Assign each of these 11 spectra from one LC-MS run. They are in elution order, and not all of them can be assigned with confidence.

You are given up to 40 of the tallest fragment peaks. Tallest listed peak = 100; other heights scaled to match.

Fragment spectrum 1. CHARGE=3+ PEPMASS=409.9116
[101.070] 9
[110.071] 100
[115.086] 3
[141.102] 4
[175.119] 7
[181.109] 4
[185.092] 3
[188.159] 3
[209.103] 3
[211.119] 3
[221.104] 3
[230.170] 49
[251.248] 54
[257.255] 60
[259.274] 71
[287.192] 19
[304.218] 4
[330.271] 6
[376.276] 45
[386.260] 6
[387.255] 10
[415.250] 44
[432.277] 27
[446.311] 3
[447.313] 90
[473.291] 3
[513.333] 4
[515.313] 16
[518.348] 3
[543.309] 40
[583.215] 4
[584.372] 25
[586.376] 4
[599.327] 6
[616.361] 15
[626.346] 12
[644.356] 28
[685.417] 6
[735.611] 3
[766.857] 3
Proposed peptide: [TMT6plex]-GQQTHAK[TMT6plex]
Confidence: 0.95
Modifications: a TMT 6/10/11-plex tag on the N-terminus and a TMT 6/10/11-plex tag on K7
Share of listed intensity explained: 64%
Organism: Mytilus galloprovincialis
Observed mass: 1226.713 Da
Order taken from the database: none
Labelled peaks:
110.071  Imm-H
447.313  y2
230.170  intact tag
376.276  y1
415.250  b2
543.309  b3
644.356  b4
584.372  y3
287.192  b1
515.313  a3
616.361  a4
626.346  b4-H2O
387.255  a2
101.070  Imm-Q
685.417  y4
181.109  int(HA-CO)
209.103  int(HA)

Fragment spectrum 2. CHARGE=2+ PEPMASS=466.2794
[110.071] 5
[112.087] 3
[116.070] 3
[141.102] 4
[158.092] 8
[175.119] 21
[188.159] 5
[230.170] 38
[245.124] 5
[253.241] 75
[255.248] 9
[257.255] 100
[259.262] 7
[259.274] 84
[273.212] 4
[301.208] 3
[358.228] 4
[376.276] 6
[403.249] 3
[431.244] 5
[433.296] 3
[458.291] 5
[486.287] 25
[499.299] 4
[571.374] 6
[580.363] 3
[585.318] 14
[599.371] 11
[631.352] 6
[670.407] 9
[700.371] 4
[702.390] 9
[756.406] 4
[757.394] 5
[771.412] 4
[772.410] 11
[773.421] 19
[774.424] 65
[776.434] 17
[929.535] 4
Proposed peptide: [TMT6plex]-AGQLASR
Confidence: 0.90
Modifications: a TMT 6/10/11-plex tag on the N-terminus
Share of listed intensity explained: 24%
Organism: Mytilus galloprovincialis
Observed mass: 930.544 Da
Order taken from the database: none
Labelled peaks:
230.170  intact tag
486.287  b3
175.119  y1
599.371  b4
670.407  b5
158.092  y1-NH3
631.352  y6
571.374  a4
245.124  y2-NH3
458.291  a3
358.228  b2
273.212  a1
301.208  b1
112.087  Imm-R-NH3

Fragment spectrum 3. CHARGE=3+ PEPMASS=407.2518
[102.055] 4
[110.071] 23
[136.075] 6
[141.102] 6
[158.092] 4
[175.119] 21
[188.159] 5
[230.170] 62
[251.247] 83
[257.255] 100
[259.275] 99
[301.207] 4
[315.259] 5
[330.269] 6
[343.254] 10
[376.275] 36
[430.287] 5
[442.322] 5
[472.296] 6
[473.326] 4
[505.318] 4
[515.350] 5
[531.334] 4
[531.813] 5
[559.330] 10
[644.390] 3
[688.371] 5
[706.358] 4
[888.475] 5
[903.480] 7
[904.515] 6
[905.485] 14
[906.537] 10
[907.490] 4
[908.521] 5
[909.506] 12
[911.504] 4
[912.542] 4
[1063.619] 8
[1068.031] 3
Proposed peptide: [TMT6plex]-LSTGQQK[TMT6plex]
Confidence: 0.30
Observed mass: 1218.734 Da
Labelled peaks:
230.170  intact tag
376.275  y1
343.254  b1
430.287  b2
315.259  a1
531.334  b3

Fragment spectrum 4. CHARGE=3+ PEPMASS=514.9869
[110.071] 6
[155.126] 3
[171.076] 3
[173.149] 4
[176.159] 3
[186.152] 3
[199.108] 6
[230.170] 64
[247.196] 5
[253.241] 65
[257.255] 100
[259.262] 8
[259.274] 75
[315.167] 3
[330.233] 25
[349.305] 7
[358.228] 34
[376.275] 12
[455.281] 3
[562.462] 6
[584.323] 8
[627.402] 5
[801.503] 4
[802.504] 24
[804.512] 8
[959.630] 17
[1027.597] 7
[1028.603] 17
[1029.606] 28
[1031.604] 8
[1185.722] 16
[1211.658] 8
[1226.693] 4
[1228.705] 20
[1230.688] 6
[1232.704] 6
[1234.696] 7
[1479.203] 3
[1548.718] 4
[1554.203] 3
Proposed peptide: [TMT6plex]-QPEPEK[TMT6plex]K[TMT6plex]
Confidence: 0.40
Observed mass: 1541.939 Da
Labelled peaks:
230.170  intact tag
358.228  b1
330.233  a1
959.630  y4
1185.722  y6
376.275  y1
584.323  b3
455.281  b2

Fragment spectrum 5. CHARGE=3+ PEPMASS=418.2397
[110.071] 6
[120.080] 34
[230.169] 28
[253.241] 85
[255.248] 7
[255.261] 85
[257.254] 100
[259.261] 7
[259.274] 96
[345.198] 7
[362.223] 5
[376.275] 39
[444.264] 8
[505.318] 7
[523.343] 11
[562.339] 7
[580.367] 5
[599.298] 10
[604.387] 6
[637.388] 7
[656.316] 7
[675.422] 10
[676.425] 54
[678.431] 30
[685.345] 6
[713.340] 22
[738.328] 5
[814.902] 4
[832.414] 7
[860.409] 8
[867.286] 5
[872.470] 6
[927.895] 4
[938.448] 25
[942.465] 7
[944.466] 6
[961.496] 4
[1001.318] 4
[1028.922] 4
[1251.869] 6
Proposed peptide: [TMT6plex]-DRDGGFK[TMT6plex]
Confidence: 0.90
Modifications: a TMT 6/10/11-plex tag on the N-terminus and a TMT 6/10/11-plex tag on K7
Share of listed intensity explained: 23%
Organism: Mytilus galloprovincialis
Observed mass: 1251.697 Da
Order taken from the database: R2-D3
Labelled peaks:
376.275  y1
120.080  Imm-F
230.169  intact tag
713.340  b5-NH3
523.343  y2
599.298  b3-NH3
860.409  b6-NH3
345.198  b1
637.388  y4
656.316  b4-NH3
580.367  y3

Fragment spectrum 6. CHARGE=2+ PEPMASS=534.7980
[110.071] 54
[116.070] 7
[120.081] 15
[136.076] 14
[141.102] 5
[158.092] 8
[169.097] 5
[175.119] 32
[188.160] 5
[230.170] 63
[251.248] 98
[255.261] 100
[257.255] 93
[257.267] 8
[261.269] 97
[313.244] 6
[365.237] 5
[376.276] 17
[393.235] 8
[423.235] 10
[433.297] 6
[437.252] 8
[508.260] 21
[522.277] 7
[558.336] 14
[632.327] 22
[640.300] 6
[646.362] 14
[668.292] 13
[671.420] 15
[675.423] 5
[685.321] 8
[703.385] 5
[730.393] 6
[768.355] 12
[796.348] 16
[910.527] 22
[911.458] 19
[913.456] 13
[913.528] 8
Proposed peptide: unassigned
Observed mass: 1067.581 Da

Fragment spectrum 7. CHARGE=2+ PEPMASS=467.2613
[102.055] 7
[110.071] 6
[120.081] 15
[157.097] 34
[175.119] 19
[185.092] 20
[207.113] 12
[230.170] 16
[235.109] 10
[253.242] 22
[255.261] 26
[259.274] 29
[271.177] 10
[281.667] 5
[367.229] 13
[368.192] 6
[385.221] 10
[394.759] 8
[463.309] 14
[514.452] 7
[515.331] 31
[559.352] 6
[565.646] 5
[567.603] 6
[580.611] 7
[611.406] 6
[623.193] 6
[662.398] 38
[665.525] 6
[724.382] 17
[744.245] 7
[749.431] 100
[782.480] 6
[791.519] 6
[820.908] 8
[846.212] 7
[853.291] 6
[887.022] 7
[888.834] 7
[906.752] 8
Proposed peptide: no confident match
Observed mass: 932.508 Da

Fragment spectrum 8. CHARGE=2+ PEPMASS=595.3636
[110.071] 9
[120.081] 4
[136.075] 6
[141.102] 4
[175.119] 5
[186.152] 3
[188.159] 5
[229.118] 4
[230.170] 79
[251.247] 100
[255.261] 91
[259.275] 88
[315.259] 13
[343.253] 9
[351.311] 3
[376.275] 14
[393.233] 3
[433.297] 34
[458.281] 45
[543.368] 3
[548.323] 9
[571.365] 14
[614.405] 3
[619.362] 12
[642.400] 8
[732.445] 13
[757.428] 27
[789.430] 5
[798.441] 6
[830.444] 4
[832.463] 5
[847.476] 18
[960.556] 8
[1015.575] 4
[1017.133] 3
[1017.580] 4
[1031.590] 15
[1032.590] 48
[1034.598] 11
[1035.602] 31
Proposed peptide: [TMT6plex]-IDIADGK[TMT6plex]
Confidence: 0.95
Modifications: a TMT 6/10/11-plex tag on the N-terminus and a TMT 6/10/11-plex tag on K7
Share of listed intensity explained: 40%
Organism: Mytilus galloprovincialis
Observed mass: 1188.713 Da
Order taken from the database: none
Labelled peaks:
230.170  intact tag
458.281  b2
433.297  y2
757.428  b5
847.476  y6
376.275  y1
571.365  b3
732.445  y5
315.259  a1
619.362  y4
548.323  y3
343.253  b1
642.400  b4
830.444  y6-NH3
614.405  a4
543.368  a3

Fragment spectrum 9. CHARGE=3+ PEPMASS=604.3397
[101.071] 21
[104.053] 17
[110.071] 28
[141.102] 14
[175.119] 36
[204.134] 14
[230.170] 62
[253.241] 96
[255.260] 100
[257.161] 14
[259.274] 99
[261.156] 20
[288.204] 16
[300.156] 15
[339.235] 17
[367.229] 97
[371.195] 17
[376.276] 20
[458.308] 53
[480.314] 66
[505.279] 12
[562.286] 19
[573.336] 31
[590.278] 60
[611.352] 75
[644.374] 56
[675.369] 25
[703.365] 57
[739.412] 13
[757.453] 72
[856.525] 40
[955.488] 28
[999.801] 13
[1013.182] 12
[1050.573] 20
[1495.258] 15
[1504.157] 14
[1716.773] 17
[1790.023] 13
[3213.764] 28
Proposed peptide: unknown
Observed mass: 1809.997 Da

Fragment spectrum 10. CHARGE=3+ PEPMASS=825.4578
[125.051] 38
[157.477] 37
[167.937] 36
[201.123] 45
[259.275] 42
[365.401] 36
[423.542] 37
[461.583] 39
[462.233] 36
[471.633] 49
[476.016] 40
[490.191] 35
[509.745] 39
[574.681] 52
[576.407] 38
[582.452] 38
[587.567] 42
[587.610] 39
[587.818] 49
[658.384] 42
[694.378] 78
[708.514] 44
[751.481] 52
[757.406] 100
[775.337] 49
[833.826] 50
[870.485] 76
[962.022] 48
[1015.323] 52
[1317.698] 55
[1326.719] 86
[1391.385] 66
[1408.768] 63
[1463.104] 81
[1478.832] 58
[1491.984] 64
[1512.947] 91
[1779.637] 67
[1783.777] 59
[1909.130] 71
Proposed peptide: [TMT6plex]-TPGSANILLDDIEVLSC[Carbamidomethyl]AK[TMT6plex]
Confidence: 0.50
Observed mass: 2473.352 Da
Labelled peaks:
757.406  b6
1326.719  b11
694.378  y4
870.485  b7

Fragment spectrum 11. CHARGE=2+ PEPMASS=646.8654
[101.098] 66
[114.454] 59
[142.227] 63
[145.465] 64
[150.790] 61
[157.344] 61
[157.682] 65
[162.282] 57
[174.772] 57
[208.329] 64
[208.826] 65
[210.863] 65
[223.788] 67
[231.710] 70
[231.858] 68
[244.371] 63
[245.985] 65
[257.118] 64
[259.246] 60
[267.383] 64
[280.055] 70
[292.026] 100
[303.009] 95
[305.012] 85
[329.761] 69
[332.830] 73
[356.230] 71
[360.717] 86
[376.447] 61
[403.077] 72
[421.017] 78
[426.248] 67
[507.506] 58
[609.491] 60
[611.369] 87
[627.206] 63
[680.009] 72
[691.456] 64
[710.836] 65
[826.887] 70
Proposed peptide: unassigned
Observed mass: 1291.716 Da

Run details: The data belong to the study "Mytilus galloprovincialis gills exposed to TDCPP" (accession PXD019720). The sample material stems from Mytilus galloprovincialis. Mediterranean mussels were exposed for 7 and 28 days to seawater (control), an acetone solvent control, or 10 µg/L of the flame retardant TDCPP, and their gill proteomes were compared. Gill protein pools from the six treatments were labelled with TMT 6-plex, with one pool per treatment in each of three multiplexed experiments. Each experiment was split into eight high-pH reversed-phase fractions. Experimental condition: run type: fraction series; material: gills; mixed conditions: control, solvent control (acetone) and TDCPP 10 µg/L at 7 and 28 days; extract: high pH reversed-phase peptide fraction; fraction: fraction 4. Protein digestion was performed with trypsin. These spectra were measured on LTQ Orbitrap Elite.